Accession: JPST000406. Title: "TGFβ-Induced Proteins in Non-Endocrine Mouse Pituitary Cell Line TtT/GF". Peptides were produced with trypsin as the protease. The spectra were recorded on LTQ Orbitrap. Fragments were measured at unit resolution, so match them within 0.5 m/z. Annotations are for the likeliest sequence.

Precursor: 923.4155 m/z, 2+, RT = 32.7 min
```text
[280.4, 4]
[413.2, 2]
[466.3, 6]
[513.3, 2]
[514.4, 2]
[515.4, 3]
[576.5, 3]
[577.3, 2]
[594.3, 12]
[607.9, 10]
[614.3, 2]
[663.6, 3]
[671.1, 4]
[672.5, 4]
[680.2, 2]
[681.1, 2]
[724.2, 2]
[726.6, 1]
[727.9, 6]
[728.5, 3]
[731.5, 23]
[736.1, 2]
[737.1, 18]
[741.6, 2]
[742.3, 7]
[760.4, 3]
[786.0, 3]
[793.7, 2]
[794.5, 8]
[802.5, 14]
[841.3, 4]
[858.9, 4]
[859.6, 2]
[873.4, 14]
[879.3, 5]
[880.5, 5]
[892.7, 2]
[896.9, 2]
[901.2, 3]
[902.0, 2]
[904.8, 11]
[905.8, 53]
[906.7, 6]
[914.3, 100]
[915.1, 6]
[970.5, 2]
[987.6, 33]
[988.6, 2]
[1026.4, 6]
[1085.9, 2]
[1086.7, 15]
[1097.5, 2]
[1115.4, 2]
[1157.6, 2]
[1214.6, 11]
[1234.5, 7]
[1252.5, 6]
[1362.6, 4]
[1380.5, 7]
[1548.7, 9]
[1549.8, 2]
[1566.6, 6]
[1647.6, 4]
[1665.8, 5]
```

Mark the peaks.
280.4,y2
466.3,y4
594.3,y5
731.5,y6
802.5,y7
873.4,y8
987.6,y9
1086.7,y10
1214.6,y12
607.9,y12(2+)
672.5,y13(2+)
737.1,y14(2+)
794.5,y15(2+)
858.9,y16(2+)
760.4,b7
1115.4,b11
1252.5,b12
1380.5,b13
1566.6,b15
1665.8,b16
576.5,y5-H2O
970.5,y9-NH3
614.3,b5-H2O
671.1,b6-H2O
742.3,b7-H2O
841.3,b8-H2O
1026.4,b10-H2O
1097.5,b11-H2O
1234.5,b12-H2O
1362.6,b13-H2O
1548.7,b15-H2O
1647.6,b16-H2O
914.3,parent-H2O(2+)
988.6,y9 isotope

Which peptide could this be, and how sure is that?
EEDEEGAVNAAHQGEVR[Label:13C(6)] - firm, 99%

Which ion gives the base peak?
m/z 914.3 = parent-H2O(2+); the whole peptide after loss of water.

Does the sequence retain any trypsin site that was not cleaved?
No missed cleavages.

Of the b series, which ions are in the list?
b7, b11, b12, b13, b15 and b16.